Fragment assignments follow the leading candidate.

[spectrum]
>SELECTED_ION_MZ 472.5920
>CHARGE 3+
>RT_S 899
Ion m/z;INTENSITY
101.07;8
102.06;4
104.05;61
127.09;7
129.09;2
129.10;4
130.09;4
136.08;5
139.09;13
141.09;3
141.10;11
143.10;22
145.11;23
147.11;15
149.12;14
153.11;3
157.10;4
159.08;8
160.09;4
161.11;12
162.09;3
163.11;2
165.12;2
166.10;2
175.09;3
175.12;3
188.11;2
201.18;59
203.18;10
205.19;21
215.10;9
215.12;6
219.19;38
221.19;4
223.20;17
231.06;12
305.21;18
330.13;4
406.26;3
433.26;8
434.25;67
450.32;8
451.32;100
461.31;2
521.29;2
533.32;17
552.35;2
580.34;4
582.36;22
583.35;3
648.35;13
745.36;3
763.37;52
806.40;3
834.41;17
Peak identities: y1 at 451.32, y2 at 582.36, b1 at 434.25, b2 at 533.32, b3 at 648.35, b4 at 763.37, b5 at 834.41, b4-H2O at 745.36, a1 at 406.26, int(VD) at 215.10, int(DD) at 231.06, int(VDD) at 330.13, imm E at 102.06, imm M at 104.05, tag ion at 305.21
Putative peptide: (+304.21)-EVDDAMK(+304.21) (prob. 99%)
Calculated mass: 1414.7587 Da | Intensity explained: 52% | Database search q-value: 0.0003 | Observed mass: 1414.754 Da | Residues the ladder does not order: none

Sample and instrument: Species: Acanthochromis polyacanthus. Sample conditions: material: whole brain; time: juvenile, 5 weeks old; extract: protein, tryptic peptides, SCX fractionated; mixed channels: control and elevated CO2 (short-term, long-term, inter-generational) for sensitive and tolerant parental phenotypes. Peptides were generated by digestion with trypsin. Instrument for these spectra: Q Exactive HF.